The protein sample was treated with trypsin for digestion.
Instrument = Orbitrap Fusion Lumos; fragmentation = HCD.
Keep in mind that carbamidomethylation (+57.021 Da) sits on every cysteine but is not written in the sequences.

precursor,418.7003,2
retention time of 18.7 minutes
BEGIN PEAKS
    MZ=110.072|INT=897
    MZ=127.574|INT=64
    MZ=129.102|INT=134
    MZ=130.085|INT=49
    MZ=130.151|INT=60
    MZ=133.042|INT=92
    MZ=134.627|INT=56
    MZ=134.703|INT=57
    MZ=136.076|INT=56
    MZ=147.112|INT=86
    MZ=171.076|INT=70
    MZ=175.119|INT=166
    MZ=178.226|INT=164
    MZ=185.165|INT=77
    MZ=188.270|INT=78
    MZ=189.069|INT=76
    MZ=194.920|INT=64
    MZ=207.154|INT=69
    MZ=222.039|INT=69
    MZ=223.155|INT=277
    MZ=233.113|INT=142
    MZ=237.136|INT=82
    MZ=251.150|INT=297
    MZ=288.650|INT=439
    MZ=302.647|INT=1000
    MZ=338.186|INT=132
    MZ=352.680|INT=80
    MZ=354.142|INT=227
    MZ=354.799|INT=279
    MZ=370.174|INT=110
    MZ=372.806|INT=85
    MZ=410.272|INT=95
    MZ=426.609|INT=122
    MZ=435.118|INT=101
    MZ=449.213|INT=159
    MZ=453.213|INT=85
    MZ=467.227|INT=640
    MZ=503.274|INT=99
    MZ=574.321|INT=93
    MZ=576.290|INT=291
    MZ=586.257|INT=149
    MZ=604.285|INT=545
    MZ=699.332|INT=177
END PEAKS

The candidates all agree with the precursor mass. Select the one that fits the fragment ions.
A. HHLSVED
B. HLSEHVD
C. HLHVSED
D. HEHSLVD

Candidate B, HLSEHVD. Matched ions (b and y): 1 for A, 8 for B, 3 for C and 4 for D.

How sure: 95%
Assigned peaks: 110.072: immonium H, 223.155: a2, 233.113: y2, 237.136: internal HV, 251.150: b2, 302.647: b5(2+), 338.186: b3, 354.142: internal SEH, 370.174: y3, 449.213: b4-18, 453.213: internal SEHV, 467.227: b4, 576.290: a5, 604.285: b5, 699.332: y6